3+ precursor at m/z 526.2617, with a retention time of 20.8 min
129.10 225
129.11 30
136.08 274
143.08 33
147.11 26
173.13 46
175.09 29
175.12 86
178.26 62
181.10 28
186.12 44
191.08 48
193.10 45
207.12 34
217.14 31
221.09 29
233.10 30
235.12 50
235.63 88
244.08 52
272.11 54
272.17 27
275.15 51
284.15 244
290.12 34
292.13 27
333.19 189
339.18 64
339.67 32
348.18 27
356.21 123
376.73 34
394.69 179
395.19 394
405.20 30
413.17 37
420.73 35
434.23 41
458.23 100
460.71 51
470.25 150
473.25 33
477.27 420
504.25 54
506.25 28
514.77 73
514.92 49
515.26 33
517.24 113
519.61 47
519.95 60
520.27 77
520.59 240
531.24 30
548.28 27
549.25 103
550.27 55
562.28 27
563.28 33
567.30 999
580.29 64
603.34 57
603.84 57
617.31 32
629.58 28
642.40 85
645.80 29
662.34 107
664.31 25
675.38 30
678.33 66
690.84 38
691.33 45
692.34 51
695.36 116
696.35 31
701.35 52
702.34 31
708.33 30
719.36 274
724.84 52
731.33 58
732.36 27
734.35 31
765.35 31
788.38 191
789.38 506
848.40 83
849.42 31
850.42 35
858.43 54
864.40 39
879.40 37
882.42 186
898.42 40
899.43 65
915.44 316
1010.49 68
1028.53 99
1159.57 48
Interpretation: KGTMMIGYQPHGTR (99%)
Intensity explained: 53%; Protein: Cysteine sulfinic acid decarboxylase (Csad, Q9DBE0); Position in protein: 448-461; Precursor neutral mass: 1575.763 Da; Order not fixed by the main ion series: G12-T13
Fragment matches:
175.12 → y1 +R
333.19 → y3 +GT
470.25 → y4 +H
235.63 → y4++
567.30 → y5 +P
284.15 → y5++
695.36 → y6 +Q
348.18 → y6++
858.43 → y7 +Y
915.44 → y8 +G
458.23 → y8++
1028.53 → y9 +I
514.77 → y9++
1159.57 → y10 +M
580.29 → y10++
645.80 → y11++ +M
724.84 → y13++ +GT
186.12 → b2 +KG
549.25 → b5 +TMM
662.34 → b6 +I
719.36 → b7 +G
882.42 → b8 +Y
1010.49 → b9 +Q
550.27 → y5-NH3
275.15 → y5-H2O++
678.33 → y6-NH3
339.18 → y6-H2O++
339.67 → y6-NH3++
898.42 → y8-NH3
531.24 → b5-H2O
701.35 → b7-H2O
702.34 → b7-NH3
520.59 → parent-NH3+++
193.10 → int GY-CO
207.12 → int PH-CO
221.09 → int GY
233.10 → int TM
235.12 → int PH
272.11 → int GTM-H2O
290.12 → int GTM
292.13 → int YQ
129.11 → imm R
136.08 → imm Y

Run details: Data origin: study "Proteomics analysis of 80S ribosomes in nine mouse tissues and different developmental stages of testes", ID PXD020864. The sample comes from Mus musculus. Proteins were cut into peptides with trypsin. Instrument: Orbitrap Fusion Lumos, HCD.